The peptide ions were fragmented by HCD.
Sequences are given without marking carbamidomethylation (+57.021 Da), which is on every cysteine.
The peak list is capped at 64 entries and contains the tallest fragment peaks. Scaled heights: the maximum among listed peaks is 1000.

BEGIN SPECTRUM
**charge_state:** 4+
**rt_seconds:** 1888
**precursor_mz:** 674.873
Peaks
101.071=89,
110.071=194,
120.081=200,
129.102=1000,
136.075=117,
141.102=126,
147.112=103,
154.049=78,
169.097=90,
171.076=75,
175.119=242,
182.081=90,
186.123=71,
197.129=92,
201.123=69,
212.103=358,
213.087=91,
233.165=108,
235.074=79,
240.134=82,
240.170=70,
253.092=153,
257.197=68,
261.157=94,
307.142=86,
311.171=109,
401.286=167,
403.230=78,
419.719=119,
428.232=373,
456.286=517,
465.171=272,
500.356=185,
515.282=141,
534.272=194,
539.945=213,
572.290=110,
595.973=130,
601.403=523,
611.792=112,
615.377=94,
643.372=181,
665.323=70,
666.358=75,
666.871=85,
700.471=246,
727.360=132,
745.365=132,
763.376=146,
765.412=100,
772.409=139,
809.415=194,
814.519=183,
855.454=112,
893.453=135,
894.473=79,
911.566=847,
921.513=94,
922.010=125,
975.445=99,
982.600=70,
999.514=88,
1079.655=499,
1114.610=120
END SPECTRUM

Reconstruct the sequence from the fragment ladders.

In neutral form, the 4+ precursor at m/z 674.873 has a mass of 2695.463 Da.

y ions read from the C-terminal end; the starting point is water plus a proton (19.018):
y1 175.119: +156.101 = R
y3 401.286: +226.167 = possibly L/I + L/I
y4 500.356: +99.070 = V
y5 601.403: +101.047 = T
y6 700.471: +99.068 = V
y7 814.519: +114.048 = N
y8 911.566: +97.047 = P
y9 982.600: +71.034 = A
y10 1079.655: +97.055 = P
Gap between the last y ion and the whole peptide (MH+): 1616.82 = a stretch of undetermined residues

b series, reading in from the N-terminus, initial value a proton (1.007):
b2 257.197: +256.190 = possibly K + K
b4 515.282: +258.085 = possibly E + E
b5 643.372: +128.090 = K
b7 855.454: +212.082 = possibly D + P

Between the cleavages of b 855.454 and y 1079.655, by the precursor mass: 762.37 = a stretch of undetermined residues

Together the steps give [256.190 Da][258.085 Da]K[212.082 Da][762.37 Da]PAPNVTV[226.167 Da]R, with each open stretch written as its mass.

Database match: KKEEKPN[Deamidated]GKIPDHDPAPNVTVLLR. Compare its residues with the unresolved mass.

- KK: calculated 256.190, observed 256.190
- EE: calculated 258.085, observed 258.085
- PN[Deamidated]: calculated 212.080, observed 212.082
- GKIPDHD: calculated 762.366, observed 762.37
- LL: calculated 226.168, observed 226.167
The peptide's calculated mass is 2695.466 Da.

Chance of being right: 99%
Peaks accounted for: {"H immonium": 110.07, "b2^2": 129.10, "internal-PA-CO": 141.10, "internal-PA": 169.10, "y1": 175.12, "internal-GK": 186.12, "internal-VT": 201.12, "internal-PN": 212.10, "internal-PN[Deamidated]": 213.09, "b2-NH3": 240.17, "internal-DH": 253.09, "b2": 257.20, "internal-PNV": 311.17, "y3": 401.29, "b7-NH3^2": 419.72, "b7^2": 428.23, "y8^2": 456.29, "internal-PDHD": 465.17, "y4": 500.36, "b4": 515.28, "b14^3": 539.95, "b15^3": 572.29, "b16^3": 595.97, "y5": 601.40, "a5": 615.38, "b5": 643.37, "y6": 700.47, "y14^2": 772.41, "b14^2": 809.42, "y7": 814.52, "b7": 855.45, "b16^2": 893.45, "b8-H2O": 894.47, "y8": 911.57, "y17^2": 921.51, "y17^2 13C": 922.01, "y9": 982.60, "y10": 1079.66}